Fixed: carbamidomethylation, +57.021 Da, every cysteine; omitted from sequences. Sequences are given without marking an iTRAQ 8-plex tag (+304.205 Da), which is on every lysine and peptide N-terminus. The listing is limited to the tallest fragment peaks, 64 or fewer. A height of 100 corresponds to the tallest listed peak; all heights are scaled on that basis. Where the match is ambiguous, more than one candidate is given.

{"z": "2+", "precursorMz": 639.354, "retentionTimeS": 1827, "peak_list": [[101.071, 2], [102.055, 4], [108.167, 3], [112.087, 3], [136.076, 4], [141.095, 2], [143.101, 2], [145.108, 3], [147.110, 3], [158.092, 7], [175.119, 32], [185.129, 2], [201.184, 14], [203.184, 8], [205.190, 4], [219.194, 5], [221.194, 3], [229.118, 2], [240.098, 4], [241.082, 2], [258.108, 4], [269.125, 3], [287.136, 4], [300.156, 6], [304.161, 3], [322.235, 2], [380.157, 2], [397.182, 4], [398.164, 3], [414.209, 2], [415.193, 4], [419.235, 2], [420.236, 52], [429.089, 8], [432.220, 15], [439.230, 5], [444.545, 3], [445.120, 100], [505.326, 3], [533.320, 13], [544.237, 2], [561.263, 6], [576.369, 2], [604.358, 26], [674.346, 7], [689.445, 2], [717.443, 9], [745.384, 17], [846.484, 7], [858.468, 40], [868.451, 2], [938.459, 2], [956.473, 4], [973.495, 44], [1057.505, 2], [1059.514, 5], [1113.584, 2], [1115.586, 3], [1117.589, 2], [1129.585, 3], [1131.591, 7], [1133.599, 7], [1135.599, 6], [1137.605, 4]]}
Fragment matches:
175.119: y1 +R
304.161: y2 +E
432.220: y3 +Q
561.263: y4 +E
674.346: y5 +I
745.384: y6 +A
858.468: y7 +I
420.236: b1 +D
533.320: b2 +I
604.358: b3 +A
717.443: b4 +I
846.484: b5 +E
158.092: y1-NH3
287.136: y2-NH3
414.209: y3-H2O
415.193: y3-NH3
544.237: y4-NH3
505.326: a2
576.369: a3
689.445: a4
185.129: int IA
240.098: int EQ-H2O
258.108: int EQ
101.071: Q immonium
102.055: E immonium
112.087: R-NH3 immonium
Likeliest peptide: DIAIEQER
Certainty: 0.99
Cleavages seen: 7 of 7
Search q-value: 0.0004
Protein: Protein-tyrosine kinase 2-beta (Ptk2b, P70600)
Order not shown by the fragments: none

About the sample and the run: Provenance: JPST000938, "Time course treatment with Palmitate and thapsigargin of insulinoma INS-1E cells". The sample was taken from Rattus rattus. Sample details: material: INS-1E insulinoma cells; strain: INS-1E. For digestion, trypsin was used. Note that the data were acquired on LTQ Orbitrap Velos with HCD fragmentation.